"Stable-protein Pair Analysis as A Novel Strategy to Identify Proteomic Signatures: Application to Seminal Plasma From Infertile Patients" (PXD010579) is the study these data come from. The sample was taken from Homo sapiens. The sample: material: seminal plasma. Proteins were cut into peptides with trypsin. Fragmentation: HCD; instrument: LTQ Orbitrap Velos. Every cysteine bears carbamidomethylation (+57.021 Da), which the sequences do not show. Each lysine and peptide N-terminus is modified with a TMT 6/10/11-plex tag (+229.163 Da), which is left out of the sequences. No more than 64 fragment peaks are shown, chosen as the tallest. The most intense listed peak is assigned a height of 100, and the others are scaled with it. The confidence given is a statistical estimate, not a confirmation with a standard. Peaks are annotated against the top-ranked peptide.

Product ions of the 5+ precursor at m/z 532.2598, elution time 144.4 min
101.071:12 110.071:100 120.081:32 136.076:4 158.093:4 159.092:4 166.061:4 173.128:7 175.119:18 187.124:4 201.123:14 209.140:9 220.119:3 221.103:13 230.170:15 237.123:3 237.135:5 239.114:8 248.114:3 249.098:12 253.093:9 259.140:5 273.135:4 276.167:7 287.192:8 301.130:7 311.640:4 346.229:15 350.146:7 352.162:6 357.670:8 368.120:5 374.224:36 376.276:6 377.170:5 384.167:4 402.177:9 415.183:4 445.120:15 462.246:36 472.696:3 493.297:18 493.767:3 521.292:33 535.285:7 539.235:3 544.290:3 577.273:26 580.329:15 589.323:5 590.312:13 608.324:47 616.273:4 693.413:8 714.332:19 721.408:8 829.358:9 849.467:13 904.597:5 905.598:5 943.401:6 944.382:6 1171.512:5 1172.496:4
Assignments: 175.119: y1 +R, 276.167: y2 +T, 462.246: y3 +W, 577.273: y4 +D, 714.332: y5 +H, 357.670: y5 2+, 829.358: y6 +D, 415.183: y6 2+, 943.401: y7 +N, 1171.512: y9 +DI, 287.192: b1 +G, 374.224: b2 +S, 521.292: b3 +F, 608.324: b4 +S, 721.408: b5 +I, 849.467: b6 +Q, 493.767: b7 2+ +H, 544.290: b8 2+ +T, 158.093: y1-NH3, 259.140: y2-NH3, 590.312: b4-H2O, 535.285: b8-H2O 2+, 346.229: a2, 493.297: a3, 580.329: a4, 693.413: a5, 173.128: SI-CO internal, 201.123: SI internal, 209.140: HV-CO internal, 221.103: HT-H2O internal, 237.135: HV internal, 239.114: HT internal, 253.093: DH internal, 273.135: YH-CO internal, 301.130: YH internal, 352.162: HVD internal, 368.120: DHD internal, 384.167: HTY-H2O internal, 402.177: HTY internal, 539.235: HTYH internal, 101.071: imm. Q, 110.071: imm. H, 120.081: imm. F, 136.076: imm. Y, 159.092: imm. W, 230.170: intact tag
Proposed peptide: GSFSIQHTYHVDINDHDWTR (prob. 99%)
Modifications: only the fixed ones
Elemental formula: C115[13C]4H170N33[15N]O36
Calculated mass: 2656.2622 Da
Mass error: +0.2 ppm
Explained intensity: 87%
Cleavages seen: 16 of 19
Source protein: Semenogelin-2 (SEMG2, Q02383)
Organism: Homo sapiens
Neutral mass: 2656.263 Da